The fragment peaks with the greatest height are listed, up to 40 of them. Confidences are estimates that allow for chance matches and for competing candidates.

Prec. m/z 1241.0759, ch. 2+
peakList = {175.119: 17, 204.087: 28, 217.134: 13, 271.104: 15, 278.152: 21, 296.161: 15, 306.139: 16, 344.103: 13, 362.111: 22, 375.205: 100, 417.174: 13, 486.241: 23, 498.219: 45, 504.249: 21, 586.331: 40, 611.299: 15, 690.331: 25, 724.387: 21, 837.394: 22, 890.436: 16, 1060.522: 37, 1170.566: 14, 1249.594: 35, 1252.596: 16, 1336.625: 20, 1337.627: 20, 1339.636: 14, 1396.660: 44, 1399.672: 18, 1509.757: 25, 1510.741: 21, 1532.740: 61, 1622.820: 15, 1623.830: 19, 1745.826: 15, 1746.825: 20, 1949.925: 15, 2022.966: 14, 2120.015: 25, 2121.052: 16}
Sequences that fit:
1. NSC[Carbamidomethyl]PPTSDLLGSSSQLFWEPMK (confidence 0.99)
Mods: carbamidomethylation on C3
Calculated mass: 2480.1352 Da
Bond coverage: 12 of 21
Order not fixed by the main ion series: N1-C3, P5-D8, S13-L16, M21-K22
Fragment assignments: y2 at 278.152, int. PPT at 296.161, b3-H2O at 344.103, b3 at 362.111, y3 at 375.205, y4-H2O at 486.241, int. PPTSD at 498.219, y4 at 504.249, int. PPTSDL at 611.299, y5 at 690.331, y6 at 837.394, y19(2+) at 1060.522, y10 at 1252.596, y11 at 1339.636, y12 at 1396.660, y13 at 1509.757, y14 at 1622.820, y14 13C at 1623.830, y18 at 2022.966, y19 at 2120.015

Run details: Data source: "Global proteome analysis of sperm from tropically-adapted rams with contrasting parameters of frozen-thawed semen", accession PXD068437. Origin (species): Ovis aries. Recorded for this sample: strain: hair sheep. Proteins were cut into peptides with trypsin. What were the spectra measured on? Q Exactive Plus.